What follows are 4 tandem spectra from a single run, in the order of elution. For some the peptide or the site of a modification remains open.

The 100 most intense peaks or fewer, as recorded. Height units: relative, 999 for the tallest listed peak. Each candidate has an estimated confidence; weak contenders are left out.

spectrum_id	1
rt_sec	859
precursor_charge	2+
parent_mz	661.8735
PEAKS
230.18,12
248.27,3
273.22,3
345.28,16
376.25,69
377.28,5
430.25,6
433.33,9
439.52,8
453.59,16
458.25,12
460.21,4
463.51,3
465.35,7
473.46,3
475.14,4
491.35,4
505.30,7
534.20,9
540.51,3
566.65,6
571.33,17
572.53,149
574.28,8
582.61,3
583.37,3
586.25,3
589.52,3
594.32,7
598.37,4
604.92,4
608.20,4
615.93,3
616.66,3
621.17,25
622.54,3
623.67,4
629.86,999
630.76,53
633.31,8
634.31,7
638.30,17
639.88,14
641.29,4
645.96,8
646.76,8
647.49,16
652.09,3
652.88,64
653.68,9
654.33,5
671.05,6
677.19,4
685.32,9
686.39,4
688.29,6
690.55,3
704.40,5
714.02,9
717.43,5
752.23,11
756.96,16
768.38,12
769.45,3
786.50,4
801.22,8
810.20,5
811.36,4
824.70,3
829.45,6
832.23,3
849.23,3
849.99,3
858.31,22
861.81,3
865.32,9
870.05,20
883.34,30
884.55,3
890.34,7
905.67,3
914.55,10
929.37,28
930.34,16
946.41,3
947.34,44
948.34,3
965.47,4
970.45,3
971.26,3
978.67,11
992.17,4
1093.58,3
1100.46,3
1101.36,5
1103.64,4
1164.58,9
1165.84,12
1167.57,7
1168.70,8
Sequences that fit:
- [+229.1629]-DILNM[+15.9949]DK[+229.1629], 85%
- something unlisted, 15%
Explained peaks:
- y1, 376.25
- y1 13C, 377.28
- y3-NH3, 621.17
- p-H2O^2+, 652.88
- b6-H2O, 929.37
- b6-H2O 13C, 930.34
- b6, 947.34
- b6 13C, 948.34

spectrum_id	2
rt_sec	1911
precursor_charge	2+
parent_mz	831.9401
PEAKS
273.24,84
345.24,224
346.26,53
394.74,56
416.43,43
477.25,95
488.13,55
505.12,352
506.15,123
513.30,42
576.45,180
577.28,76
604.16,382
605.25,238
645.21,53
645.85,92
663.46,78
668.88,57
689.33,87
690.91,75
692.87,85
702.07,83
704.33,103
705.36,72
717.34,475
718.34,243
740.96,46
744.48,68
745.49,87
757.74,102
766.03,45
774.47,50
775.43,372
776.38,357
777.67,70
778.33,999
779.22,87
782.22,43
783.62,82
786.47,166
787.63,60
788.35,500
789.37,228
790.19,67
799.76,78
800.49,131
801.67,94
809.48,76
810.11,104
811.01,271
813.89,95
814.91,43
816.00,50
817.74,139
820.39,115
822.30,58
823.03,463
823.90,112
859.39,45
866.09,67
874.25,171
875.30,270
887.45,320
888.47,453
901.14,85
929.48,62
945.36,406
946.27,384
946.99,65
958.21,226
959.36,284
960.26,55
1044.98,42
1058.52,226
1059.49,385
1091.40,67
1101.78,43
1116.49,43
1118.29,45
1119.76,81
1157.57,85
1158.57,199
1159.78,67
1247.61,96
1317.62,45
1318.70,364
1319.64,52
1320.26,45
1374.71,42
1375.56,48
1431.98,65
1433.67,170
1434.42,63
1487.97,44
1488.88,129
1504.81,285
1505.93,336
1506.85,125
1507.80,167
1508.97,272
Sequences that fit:
- [+229.1629]-DC[+57.0215]VLAVAC[+57.0215]QQLR isolated at M+1, 95%
- [+229.1629]-DC[+57.0215]VLAVAC[+57.0215]Q[+0.9840]QLR, 5%
A deamidated peptide is hard to tell from a heavier isotope of the unmodified one.
Explained peaks (best match):
- b1, 345.24
- a2, 477.25
- b2-NH3, 488.13
- b2, 505.12
- b2 13C, 506.15
- b3, 604.16
- a4, 689.33
- y5, 704.33
- b4, 717.34
- b4 13C, 718.34
- y6, 775.43
- b5, 788.35
- b5 13C, 789.37
- a6, 859.39
- y7, 874.25
- b6, 887.45
- y8, 945.36
- y9, 1058.52
- y10, 1157.57
- y11, 1317.62
- b10, 1374.71

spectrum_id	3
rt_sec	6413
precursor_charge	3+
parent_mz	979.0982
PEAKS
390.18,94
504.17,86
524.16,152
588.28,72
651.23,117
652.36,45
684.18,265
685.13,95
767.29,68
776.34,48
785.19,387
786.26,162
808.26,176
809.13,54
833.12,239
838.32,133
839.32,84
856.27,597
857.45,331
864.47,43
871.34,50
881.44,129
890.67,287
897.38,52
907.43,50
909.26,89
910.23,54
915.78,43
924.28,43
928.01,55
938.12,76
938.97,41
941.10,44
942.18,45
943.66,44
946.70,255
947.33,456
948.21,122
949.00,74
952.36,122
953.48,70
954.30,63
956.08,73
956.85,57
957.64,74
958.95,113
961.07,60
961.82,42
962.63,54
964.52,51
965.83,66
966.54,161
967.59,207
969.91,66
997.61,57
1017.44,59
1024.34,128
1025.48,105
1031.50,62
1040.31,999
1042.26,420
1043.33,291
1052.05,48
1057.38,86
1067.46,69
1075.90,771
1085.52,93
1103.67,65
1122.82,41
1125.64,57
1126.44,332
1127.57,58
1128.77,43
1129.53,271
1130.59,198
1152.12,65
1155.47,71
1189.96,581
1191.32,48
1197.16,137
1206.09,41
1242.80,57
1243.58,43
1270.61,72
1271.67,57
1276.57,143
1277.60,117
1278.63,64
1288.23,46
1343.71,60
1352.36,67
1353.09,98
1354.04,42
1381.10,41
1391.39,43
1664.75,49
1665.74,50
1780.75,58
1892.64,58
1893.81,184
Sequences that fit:
- [+229.1629]-C[+57.0215]PTGYTGYFC[+57.0215]DLDLWATC[+57.0215]YEGR isolated at M+1, 99%
Explained peaks:
- b1, 390.18
- y4, 524.16
- b3, 588.28
- y5, 684.18
- y5 13C, 685.13
- b11^2+, 776.34
- y6, 785.19
- y6 13C, 786.26
- b5, 808.26
- b5 13C, 809.13
- b12^2+, 833.12
- y7-H2O, 838.32
- y7-H2O 13C, 839.32
- y7, 856.27
- y7 13C, 857.45
- b13-H2O^2+ or a6, 881.44
- b13^2+, 890.67
- b6, 909.26
- b6 13C, 910.23
- b14^2+, 947.33
- b7, 966.54
- y8-H2O, 1024.34
- y8-H2O 13C, 1025.48
- b15^2+, 1040.31
- y8, 1042.26
- y8 13C, 1043.33
- b16^2+, 1075.90
- b17^2+, 1126.44
- b8, 1129.53
- b8 13C, 1130.59
- y9, 1155.47
- b18-H2O^2+, 1197.16
- b18^2+, 1206.09
- y10, 1270.61
- y10 13C, 1271.67
- b9, 1276.57
- b9 13C, 1277.60
- b12, 1664.75
- b12 13C, 1665.74
- b14, 1892.64

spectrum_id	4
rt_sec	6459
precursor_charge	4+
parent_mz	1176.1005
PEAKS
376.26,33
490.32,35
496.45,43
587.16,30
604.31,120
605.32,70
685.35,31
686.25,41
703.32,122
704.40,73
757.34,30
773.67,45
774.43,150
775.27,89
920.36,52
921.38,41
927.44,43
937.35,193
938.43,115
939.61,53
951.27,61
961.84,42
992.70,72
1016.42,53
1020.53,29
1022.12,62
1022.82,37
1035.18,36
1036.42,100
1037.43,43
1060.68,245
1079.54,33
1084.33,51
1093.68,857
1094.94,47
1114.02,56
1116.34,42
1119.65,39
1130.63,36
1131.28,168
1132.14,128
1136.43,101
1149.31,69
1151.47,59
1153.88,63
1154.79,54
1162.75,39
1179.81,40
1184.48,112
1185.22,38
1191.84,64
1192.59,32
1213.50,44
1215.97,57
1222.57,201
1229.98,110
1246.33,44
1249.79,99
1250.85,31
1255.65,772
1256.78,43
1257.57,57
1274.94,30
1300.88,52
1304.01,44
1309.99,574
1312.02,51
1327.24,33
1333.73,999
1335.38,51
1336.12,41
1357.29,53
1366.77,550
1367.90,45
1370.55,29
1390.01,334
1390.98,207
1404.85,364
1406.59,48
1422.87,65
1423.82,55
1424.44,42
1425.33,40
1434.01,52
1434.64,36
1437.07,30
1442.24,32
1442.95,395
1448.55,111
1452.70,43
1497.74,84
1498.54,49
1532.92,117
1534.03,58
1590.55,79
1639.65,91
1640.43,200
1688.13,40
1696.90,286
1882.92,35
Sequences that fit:
- [+229.1629]-VPTHIVDYSEAEQSDEQLHQEISQANVIC[+57.0215]IVYAVNNK[+229.1629] isolated at M+2, 50%
- [+229.1629]-VPTHIVDYSEAEQSDEQLHQ[+0.9840]EISQANVIC[+57.0215]IVYAVNNK[+229.1629] isolated at M+1, 20%
- [+229.1629]-VPTHIVDYSEAEQSDEQ[+0.9840]LHQEISQANVIC[+57.0215]IVYAVNNK[+229.1629] isolated at M+1, 10%
- [+229.1629]-VPTHIVDYSEAEQ[+0.9840]SDEQLHQEISQANVIC[+57.0215]IVYAVNNK[+229.1629] isolated at M+1, 10%
A deamidated peptide is hard to tell from a heavier isotope of the unmodified one.
Explained peaks (best match):
- y1, 376.26
- y2, 490.32
- y3, 604.31
- y4-H2O, 685.35
- y4, 703.32
- y4 13C, 704.40
- y5, 774.43
- y5 13C, 775.27
- y6, 937.35
- y6 13C, 938.43
- y7, 1036.42
- y7 13C, 1037.43
- b27^3+, 1093.68
- b28^3+, 1131.28
- b18^2+ or b8-H2O, 1136.43
- b29^3+, 1184.48
- b10, 1370.55
- b22^2+, 1390.01
- y10-H2O, 1404.85
- y10, 1422.87
- y10 13C, 1423.82
- b25^2+, 1532.92
- b27^2+, 1639.65
- b15-H2O, 1882.92

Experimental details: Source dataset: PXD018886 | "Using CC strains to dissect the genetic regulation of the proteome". The sample analysed here came from Mus musculus. Liver proteomes from male and female mice of 58 Collaborative Cross inbred strains were profiled to study genetic and sex regulation of protein abundance and map protein QTLs. Samples were multiplexed in twelve TMT11plex sets with a pooled reference channel, each fractionated before LC-MS/MS. Recorded for this sample: material: liver; strain: Collaborative Cross inbred strains (mixed); mixed: 10 Collaborative Cross mice of both sexes plus pooled reference channel. The proteins had been digested by trypsin. Measured on Orbitrap Fusion Lumos (CID). Fragment tolerance: 0.5 m/z.